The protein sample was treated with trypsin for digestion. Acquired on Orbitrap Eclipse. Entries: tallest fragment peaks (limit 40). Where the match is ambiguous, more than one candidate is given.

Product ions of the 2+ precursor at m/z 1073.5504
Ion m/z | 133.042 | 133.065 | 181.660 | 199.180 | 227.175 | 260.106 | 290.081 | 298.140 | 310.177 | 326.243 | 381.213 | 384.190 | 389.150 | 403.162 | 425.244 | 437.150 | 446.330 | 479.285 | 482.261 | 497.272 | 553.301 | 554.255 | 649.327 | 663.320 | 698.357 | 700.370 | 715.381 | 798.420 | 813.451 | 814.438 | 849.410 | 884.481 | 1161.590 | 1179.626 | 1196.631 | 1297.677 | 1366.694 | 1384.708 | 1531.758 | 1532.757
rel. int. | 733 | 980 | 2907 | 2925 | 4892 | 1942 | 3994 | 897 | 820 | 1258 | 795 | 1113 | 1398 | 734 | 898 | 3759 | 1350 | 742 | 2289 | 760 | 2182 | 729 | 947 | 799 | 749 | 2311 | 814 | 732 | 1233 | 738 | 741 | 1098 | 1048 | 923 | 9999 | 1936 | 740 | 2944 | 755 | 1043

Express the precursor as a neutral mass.
First m/z − 1.00728, then × 2: 2145.086 Da.

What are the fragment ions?
y2 +YK (310.18) | y3 +A (381.21) | y4 +T (482.26) | y5 +A (553.30) | y6 +F (700.37) | y7 +L (813.45) | y8 +A (884.48) | y11 +PTN (1196.63) | y12 +T (1297.68) | y13 +S (1384.71) | b2 +LL (227.18) | b3 +V (326.24) | b7 (849.41) | y13-H2O (1366.69) | a2 (199.18) | int(VC[+57.0215]) (260.11) | int(C[+57.0215]E) (290.08) | int(PTNA) (384.19) | int(VC[+57.0215]E) (389.15) | int(C[+57.0215]EF) (437.15) | int(PTNAL) (497.27) | imm. C(cam) (133.04)

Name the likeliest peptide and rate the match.
LLVC[+57.0215]EFSTPTNALFATAYK (prob. 0.99)

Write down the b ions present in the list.
b2, b3 and b7.

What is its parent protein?
Demethylmenaquinone methyltransferase (menG, P9WFR3), residues 143 to 161.

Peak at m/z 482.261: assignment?
m/z: 482.261 | Ion: y4 | Description: the last 4 residues (TAYK), charge 1+